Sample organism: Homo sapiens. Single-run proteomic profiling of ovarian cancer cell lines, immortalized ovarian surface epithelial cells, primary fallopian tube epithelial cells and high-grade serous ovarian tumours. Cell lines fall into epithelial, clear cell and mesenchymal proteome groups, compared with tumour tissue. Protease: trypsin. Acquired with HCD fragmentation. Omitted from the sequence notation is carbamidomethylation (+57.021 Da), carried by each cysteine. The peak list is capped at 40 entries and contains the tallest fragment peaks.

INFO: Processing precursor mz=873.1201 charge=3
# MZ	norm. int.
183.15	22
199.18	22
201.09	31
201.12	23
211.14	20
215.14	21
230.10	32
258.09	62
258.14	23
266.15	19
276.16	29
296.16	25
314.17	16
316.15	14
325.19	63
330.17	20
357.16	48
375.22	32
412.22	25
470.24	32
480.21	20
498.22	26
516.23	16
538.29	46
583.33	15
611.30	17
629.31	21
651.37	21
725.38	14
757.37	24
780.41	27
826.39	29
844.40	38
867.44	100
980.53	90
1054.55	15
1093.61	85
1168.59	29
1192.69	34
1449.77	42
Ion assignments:
mz,ion
276.16,y2+ +EK
375.22,y3+ +V
538.29,y4+ +Y
651.37,y5+ +L
780.41,y6+ +E
867.44,y7+ +S
980.53,y8+ +L
1093.61,y9+ +I
1192.69,y10+ +V
1449.77,y12+ +PC
725.38,y12++
201.09,b2+ +EA
314.17,b3+ +L
516.23,b5+ +SD
629.31,b6+ +L
757.37,b7+ +Q
844.40,b8+ +S
1054.55,b10+ +PL
1168.59,b11+ +N
258.14,y2-H2O+
296.16,b3-H2O+
498.22,b5-H2O+
611.30,b6-H2O+
826.39,b8-H2O+
183.15,PL-CO internal
201.12,LS internal
211.14,PL internal
230.10,PC-CO internal
258.09,PC internal
316.15,LSD internal
325.19,PLN internal
330.17,LSE internal
357.16,PCV internal
412.22,SPLN internal
470.24,PCVI internal
583.33,PCVIL internal
Peptide candidates:
  EALSDLQSPLNPCVILSELYVEK, confident
PTMs: only the fixed ones
Monoisotopic mass: 2616.3357 Da
Matched intensity: 94%
Backbone bonds with an ion: 17 of 22
Source protein: Phosphatidylinositol 4,5-bisphosphate 3-kinase catalytic subunit beta isoform (PIK3CB, P42338)
Taxon: Homo sapiens
Measured neutral mass: 2616.338 Da
Stretches of unproven order: E1-A2, S4-D5, P9-L10, P12-C13, E22-K23